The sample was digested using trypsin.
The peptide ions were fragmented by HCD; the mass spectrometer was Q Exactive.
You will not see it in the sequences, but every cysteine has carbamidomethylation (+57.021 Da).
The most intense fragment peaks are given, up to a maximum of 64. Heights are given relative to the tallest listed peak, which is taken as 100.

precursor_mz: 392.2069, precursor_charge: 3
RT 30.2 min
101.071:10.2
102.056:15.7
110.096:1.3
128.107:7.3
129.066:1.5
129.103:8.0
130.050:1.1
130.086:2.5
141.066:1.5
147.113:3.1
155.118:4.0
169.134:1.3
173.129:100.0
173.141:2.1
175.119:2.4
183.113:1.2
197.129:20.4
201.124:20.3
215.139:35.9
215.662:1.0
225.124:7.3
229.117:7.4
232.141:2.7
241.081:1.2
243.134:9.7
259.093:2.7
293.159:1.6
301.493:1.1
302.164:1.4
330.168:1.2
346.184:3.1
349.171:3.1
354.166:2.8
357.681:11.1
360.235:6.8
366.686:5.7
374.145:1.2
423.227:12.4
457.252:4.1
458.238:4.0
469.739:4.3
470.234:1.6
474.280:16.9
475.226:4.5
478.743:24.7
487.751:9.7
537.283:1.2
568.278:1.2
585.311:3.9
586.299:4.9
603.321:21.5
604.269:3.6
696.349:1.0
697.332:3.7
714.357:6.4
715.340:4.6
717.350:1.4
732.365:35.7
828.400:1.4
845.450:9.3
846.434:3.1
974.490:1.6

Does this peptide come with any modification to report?
The answer is no.

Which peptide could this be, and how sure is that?
TVELEENGRK
Chance of being right: 0.99
Alternatives: none found

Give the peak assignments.
147.113 = y(1) +K | 360.235 = y(3) +GR | 474.280 = y(4) +N | 603.321 = y(5) +E | 302.164 = y(5) 2+ | 732.365 = y(6) +E | 366.686 = y(6) 2+ | 845.450 = y(7) +L | 423.227 = y(7) 2+ | 974.490 = y(8) +E | 487.751 = y(8) 2+ | 537.283 = y(9) 2+ +V | 201.124 = b(2) +TV | 330.168 = b(3) +E | 129.103 = y(1)-H2O | 130.086 = y(1)-NH3 | 457.252 = y(4)-NH3 | 585.311 = y(5)-H2O | 586.299 = y(5)-NH3 | 293.159 = y(5)-H2O 2+ | 714.357 = y(6)-H2O | 715.340 = y(6)-NH3 | 357.681 = y(6)-H2O 2+ | 478.743 = y(8)-H2O 2+ | 183.113 = b(2)-H2O | 173.129 = a(2) | 215.139 = internal EL-CO | 225.124 = internal EL-H2O | 229.117 = internal VE | 241.081 = internal EE-H2O | 243.134 = internal EL | 259.093 = internal EE | 102.056 = immonium E